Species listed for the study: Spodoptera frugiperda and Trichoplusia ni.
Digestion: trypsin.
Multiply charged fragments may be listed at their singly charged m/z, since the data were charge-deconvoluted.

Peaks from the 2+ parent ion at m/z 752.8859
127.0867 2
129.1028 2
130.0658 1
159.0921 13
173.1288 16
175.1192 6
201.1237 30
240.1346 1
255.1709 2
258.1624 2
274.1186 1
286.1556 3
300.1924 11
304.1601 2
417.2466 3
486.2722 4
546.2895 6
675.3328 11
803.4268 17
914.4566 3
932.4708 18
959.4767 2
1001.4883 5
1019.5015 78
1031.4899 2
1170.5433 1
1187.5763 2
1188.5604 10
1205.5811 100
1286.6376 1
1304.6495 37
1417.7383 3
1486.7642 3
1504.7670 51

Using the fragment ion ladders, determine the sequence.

Precursor at m/z 752.8859 and 2+, hence neutral mass 1503.757 Da.

y series, read from the C-terminus, starting from water plus a proton (19.018):
y1 175.1192: +156.1014 = R
y2 304.1601: +129.0409 = E
y3 417.2466: +113.0865 = L/I
y4 546.2895: +129.0429 = E
y5 675.3328: +129.0433 = E
y6 803.4268: +128.0940 = K
y7 932.4708: +129.0440 = E
y8 1019.5015: +87.0307 = S
y9 1205.5811: +186.0796 = W
y10 1304.6495: +99.0684 = V
y11 1417.7383: +113.0888 = L/I
Whole peptide (MH+) minus the last y ion: 87.03 = S

b series from the N-terminal end, starting value H+ (1.007):
b2 201.1237: +200.1164 = a gap (could be L/I + S, or T + V, in either order)
b3 300.1924: +99.0687 = V
b4 486.2722: +186.0798 = W
b(n) 959.4767: +473.2045 = a stretch of undetermined residues

The matched peptide is SLVWSEKEEIER, calculated mass 1503.757 Da. The ladders do not distinguish L from I.

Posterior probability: 0.99
Peaks accounted for: 159.0921 = imm(W) | 173.1288 = a2 | 175.1192 = y1 | 201.1237 = b2 | 258.1624 = internal VW-CO | 274.1186 = internal WS | 286.1556 = internal VW | 300.1924 = b3 | 304.1601 = y2 | 417.2466 = y3 | 486.2722 = b4 | 546.2895 = y4 | 675.3328 = y5 | 803.4268 = y6 | 914.4566 = y7-H2O | 932.4708 = y7 | 959.4767 = b8 | 1001.4883 = y8-H2O | 1019.5015 = y8 | 1187.5763 = y9-H2O | 1188.5604 = y9-NH3 | 1205.5811 = y9 | 1286.6376 = y10-H2O | 1304.6495 = y10 | 1417.7383 = y11 | 1504.7670 = parent